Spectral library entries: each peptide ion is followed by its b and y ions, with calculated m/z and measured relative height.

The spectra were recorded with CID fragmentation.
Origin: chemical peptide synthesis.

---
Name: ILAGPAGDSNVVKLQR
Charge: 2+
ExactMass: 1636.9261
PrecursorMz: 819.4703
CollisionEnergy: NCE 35
mz_values: [303.18, 355.23, 416.26, 452.29, 523.32, 544.36, 558.31, 593.83, 642.36, 643.42, 670.87, 695.37, 706.39, 742.49, 762.93, 782.40, 856.54, 943.57, 995.52, 1058.60, 1094.58, 1115.62, 1186.65, 1222.68, 1283.71, 1335.76, 1340.73, 1411.77, 1463.82]
intensity_values: [0.040, 0.020, 0.110, 0.010, 0.030, 0.170, 0.040, 0.010, 0.380, 0.160, 0.620, 0.100, 1.000, 0.030, 0.200, 0.020, 0.040, 0.330, 0.040, 0.080, 0.060, 0.190, 0.040, 0.020, 0.100, 0.030, 0.050, 0.050, 0.030]
assignment: ["y2", "b4", "y3", "b5", "b6", "y4", "y10 2+", "y11 2+", "y12 2+", "y5", "y13 2+", "b8", "y14 2+", "y6", "y15 2+", "b9", "y7", "y8", "b11", "y9", "b12", "y10", "y11", "b13", "y12", "b14", "y13", "y14", "b15"]

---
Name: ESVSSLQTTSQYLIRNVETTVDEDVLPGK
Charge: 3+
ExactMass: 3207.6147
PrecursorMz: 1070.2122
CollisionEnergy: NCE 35
mz_values: [301.19, 414.27, 513.34, 536.78, 603.30, 628.37, 701.36, 731.36, 757.41, 758.38, 832.40, 836.43, 847.44, 872.44, 892.97, 904.46, 933.45, 949.52, 954.00, 971.50, 1018.52, 1020.48, 1031.05, 1095.08, 1119.57, 1138.59, 1148.54, 1169.10, 1173.60, 1189.12, 1226.61, 1239.64, 1291.14, 1302.64, 1303.67, 1311.61, 1348.65, 1360.21, 1398.18, 1401.71, 1403.73, 1424.69, 1447.24, 1454.72, 1496.78, 1503.25, 1515.75, 1531.76, 1537.77, 1540.29, 1906.99]
intensity_values: [0.050, 0.080, 0.030, 0.010, 0.010, 0.030, 0.010, 0.040, 0.090, 0.040, 0.030, 0.340, 0.040, 0.300, 0.160, 0.080, 0.020, 0.140, 0.300, 0.160, 0.130, 0.030, 0.130, 0.060, 0.040, 0.180, 0.020, 0.090, 0.200, 0.200, 0.080, 0.370, 0.040, 0.270, 0.480, 0.030, 0.070, 0.060, 0.330, 0.040, 0.150, 0.060, 0.330, 1.000, 0.030, 0.030, 0.040, 0.020, 0.030, 0.010, 0.010]
assignment: ["y3", "y4", "y5", "y10 2+", "b6", "y6", "y13 2+", "b7", "y7", "y14 2+", "b8", "y15 2+", "b15 2+", "y8", "y16 2+", "b16 2+", "b9", "y17 2+", "b17 2+", "y9", "b18 2+", "b10", "y18 2+", "y19 2+", "b20 2+", "y20 2+", "b11", "b21 2+", "y11", "y21 2+", "b22 2+", "y22 2+", "b23 2+", "y12", "y23 2+", "b12", "b24 2+", "y24 2+", "b25 2+", "y13", "y25 2+", "b13", "y26 2+", "b26 2+", "y27 2+", "b27 2+", "y14", "b28 2+", "b14", "y28 2+", "b17"]

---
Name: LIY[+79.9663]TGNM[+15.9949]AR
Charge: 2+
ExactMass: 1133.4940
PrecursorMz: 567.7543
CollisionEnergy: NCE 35
mz_values: [175.12, 227.18, 246.16, 333.16, 393.19, 454.67, 470.21, 507.23, 511.21, 628.27, 665.30, 742.32, 889.35, 908.33, 960.39, 1021.42]
intensity_values: [0.090, 0.140, 0.030, 0.010, 0.170, 0.050, 0.350, 0.170, 0.230, 0.050, 0.400, 0.090, 0.370, 1.000, 0.060, 0.230]
assignment: ["y1", "b2", "y2", "y6 2+", "y3", "y7 2+", "b3", "y4", "y8 2+", "b5", "y6", "b6", "b7", "y7", "b8", "y8"]

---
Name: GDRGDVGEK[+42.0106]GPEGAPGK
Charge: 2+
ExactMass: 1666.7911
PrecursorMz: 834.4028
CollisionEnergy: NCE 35
mz_values: [301.19, 329.16, 372.22, 386.18, 429.25, 501.21, 506.26, 534.77, 555.76, 558.29, 584.30, 600.27, 648.79, 655.34, 657.30, 670.33, 684.31, 712.36, 732.84, 748.38, 761.35, 786.34, 882.47, 956.44, 1011.51, 1013.46, 1068.53, 1110.52, 1167.60, 1239.56, 1296.58, 1339.65, 1367.62, 1521.69]
intensity_values: [0.440, 0.060, 0.040, 0.010, 0.140, 0.360, 0.010, 0.030, 0.020, 0.030, 0.010, 0.070, 0.010, 0.080, 0.030, 0.030, 0.050, 0.170, 0.010, 0.490, 0.030, 0.310, 0.170, 0.260, 0.020, 0.150, 0.140, 0.030, 0.260, 0.250, 0.080, 0.140, 1.000, 0.030]
assignment: ["y3", "b3", "y4", "b4", "y5", "b5", "y10 2+", "y11 2+", "b11 2+", "y6", "y12 2+", "b6", "b13 2+", "y7", "b7", "y14 2+", "b14 2+", "y8", "b15 2+", "y15 2+", "b16 2+", "b8", "y9", "b9", "y10", "b10", "y11", "b11", "y12", "b12", "b13", "y14", "b14", "b16"]

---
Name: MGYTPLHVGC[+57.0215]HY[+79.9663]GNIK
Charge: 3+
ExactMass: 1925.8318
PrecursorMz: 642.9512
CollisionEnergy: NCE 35
mz_values: [260.20, 352.13, 400.69, 406.18, 453.18, 514.70, 550.23, 558.75, 564.24, 627.28, 632.77, 674.29, 689.31, 737.84, 748.80, 788.36, 800.38, 811.35, 834.33, 869.89, 890.87, 898.40, 899.44, 1028.40]
intensity_values: [0.010, 0.070, 0.010, 0.020, 0.070, 0.060, 0.020, 0.020, 0.060, 0.080, 0.050, 0.020, 0.080, 1.000, 0.010, 0.550, 0.020, 0.020, 0.040, 0.340, 0.070, 0.880, 0.110, 0.020]
assignment: ["y2", "b3", "b7 2+", "y6 2+", "b4", "y8 2+", "b5", "b10 2+", "y9 2+", "b11 2+", "y10 2+", "y5", "y11 2+", "y12 2+", "b12 2+", "y13 2+", "b7", "y6", "b14 2+", "y14 2+", "b15 2+", "y15 2+", "b8", "y8"]